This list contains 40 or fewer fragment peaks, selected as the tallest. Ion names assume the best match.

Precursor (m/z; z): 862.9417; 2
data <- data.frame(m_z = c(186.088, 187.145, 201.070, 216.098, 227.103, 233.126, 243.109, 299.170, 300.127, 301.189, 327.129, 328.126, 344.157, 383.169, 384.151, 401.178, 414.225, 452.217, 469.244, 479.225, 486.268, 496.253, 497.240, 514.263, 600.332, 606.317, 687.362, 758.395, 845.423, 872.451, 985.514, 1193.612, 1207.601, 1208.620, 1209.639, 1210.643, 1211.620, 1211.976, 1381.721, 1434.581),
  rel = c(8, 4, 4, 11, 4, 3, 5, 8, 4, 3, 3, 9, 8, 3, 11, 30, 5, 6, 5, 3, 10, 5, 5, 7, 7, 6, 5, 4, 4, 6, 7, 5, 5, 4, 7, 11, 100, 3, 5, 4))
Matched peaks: y4 = 414.23, y6 +SV = 600.33, y7 +S = 687.36, y8 +A = 758.40, y9 +N = 872.45, y10 +L = 985.51, y12 +PE = 1211.62, y12^2 = 606.32, y14 +GI = 1381.72, b2 +TN = 216.10, b3 +Q = 344.16, b4 +G = 401.18, b5 +I = 514.26, y12-18 = 1193.61, b3-17 = 327.13, b4-18 = 383.17, b4-17 = 384.15, b5-18 = 496.25, b5-17 = 497.24, a5 = 486.27, int QG = 186.09, int PE = 227.10, int NQ = 243.11, int QGI = 299.17
Rank 1: TNQGIPELNASSVGMAK(+8)
Conf.: firm
Modifications: a heavy SILAC label on K17 | Elemental formula: C65[13C]6H121N19[15N]2O26S | Calculated mass: 1723.8654 Da | Mass error: +2.0 ppm | Share of listed intensity explained: 77% | Species: Homo sapiens | Precursor neutral mass: 1723.869 Da

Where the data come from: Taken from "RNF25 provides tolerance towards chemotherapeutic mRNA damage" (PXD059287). Species: Homo sapiens. The study asks how cells tolerate RNA damage caused by the chemotherapeutic nucleoside analogue azacytidine, and identifies RNF25 as a resistance factor and GCN1/GCN2 as mediators of the integrated stress response. Triple-SILAC-labelled HAP1 cells of different genotypes (control AAVS, RNF25, GCN1 or GCN2 knockout) were treated with cytidine or azacytidine for 4 hours. Labels were pooled, and ubiquitylome (diGly) and phosphoproteome enrichments were analysed. SILAC HAP1 lysates (RIPA, 500 mM NaCl, sonication) pooled 1:1:1, acetone precipitated, trypsin digested; diGly antibody or TiO2 enrichment, SCX fractionation, StageTips; nanoLC C18 55 cm, DDA top15 HCD on Orbitrap. Experimental condition: strain: HAP1; material: cells; dose: 5 µM; time: 4 hours; extract: diGly (ubiquitin remnant) peptide enrichment. Enzyme: trypsin. How were the spectra acquired? On Q Exactive Plus, using HCD.